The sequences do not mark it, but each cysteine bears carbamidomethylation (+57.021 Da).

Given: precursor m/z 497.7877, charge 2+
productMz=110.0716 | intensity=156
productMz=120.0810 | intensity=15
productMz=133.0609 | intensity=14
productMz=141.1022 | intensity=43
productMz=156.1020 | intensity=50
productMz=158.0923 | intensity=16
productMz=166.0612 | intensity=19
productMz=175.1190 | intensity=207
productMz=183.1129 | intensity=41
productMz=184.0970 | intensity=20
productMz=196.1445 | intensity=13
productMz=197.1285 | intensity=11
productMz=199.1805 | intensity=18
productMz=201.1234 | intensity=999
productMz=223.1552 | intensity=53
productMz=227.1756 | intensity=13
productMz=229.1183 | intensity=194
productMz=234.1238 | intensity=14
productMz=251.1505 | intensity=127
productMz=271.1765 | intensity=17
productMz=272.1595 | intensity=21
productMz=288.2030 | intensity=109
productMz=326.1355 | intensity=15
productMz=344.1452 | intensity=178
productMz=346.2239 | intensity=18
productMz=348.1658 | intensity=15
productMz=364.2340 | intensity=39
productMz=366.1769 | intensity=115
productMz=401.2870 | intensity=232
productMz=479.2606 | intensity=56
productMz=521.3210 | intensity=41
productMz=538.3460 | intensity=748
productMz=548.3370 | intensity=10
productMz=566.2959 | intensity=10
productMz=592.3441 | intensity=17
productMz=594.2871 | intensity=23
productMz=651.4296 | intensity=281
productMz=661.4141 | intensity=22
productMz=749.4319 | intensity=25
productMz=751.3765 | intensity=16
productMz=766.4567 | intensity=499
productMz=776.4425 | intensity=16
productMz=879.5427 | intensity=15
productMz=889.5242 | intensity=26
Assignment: DIDIHIIR (prob. 99%)
Modified residues: none | Formula: C44H75N13O13 | Calculated mass: 993.5607 Da | Cleavages seen: 7 of 7 | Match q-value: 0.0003 | Observed mass: 993.561 Da | Stretches of unproven order: none
Explained peaks: 175.1190 is y(1) +R, 288.2030 is y(2) +I, 401.2870 is y(3) +I, 538.3460 is y(4) +H, 651.4296 is y(5) +I, 766.4567 is y(6) +D, 879.5427 is y(7) +I, 229.1183 is b(2) +DI, 344.1452 is b(3) +D, 594.2871 is b(5) +IH, 158.0923 is y(1)-NH3, 271.1765 is y(2)-NH3, 521.3210 is y(4)-NH3, 749.4319 is y(6)-NH3, 326.1355 is b(3)-H2O, 201.1234 is a(2), 566.2959 is a(5), 199.1805 is internal II-CO, 223.1552 is internal IH-CO, 227.1756 is internal II, 251.1505 is internal IH, 364.2340 is internal IHI, 366.1769 is internal DIH, 479.2606 is internal IDIH, 110.0716 is imm. H

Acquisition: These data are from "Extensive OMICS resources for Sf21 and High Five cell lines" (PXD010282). Species in the dataset: Spodoptera frugiperda and Trichoplusia ni. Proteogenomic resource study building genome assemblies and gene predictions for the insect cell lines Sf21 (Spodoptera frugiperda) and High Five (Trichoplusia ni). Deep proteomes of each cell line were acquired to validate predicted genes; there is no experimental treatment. Proteins were cut into peptides with trypsin. Fragment m/z values are singly charged equivalents where a charge could be assigned, and as recorded otherwise.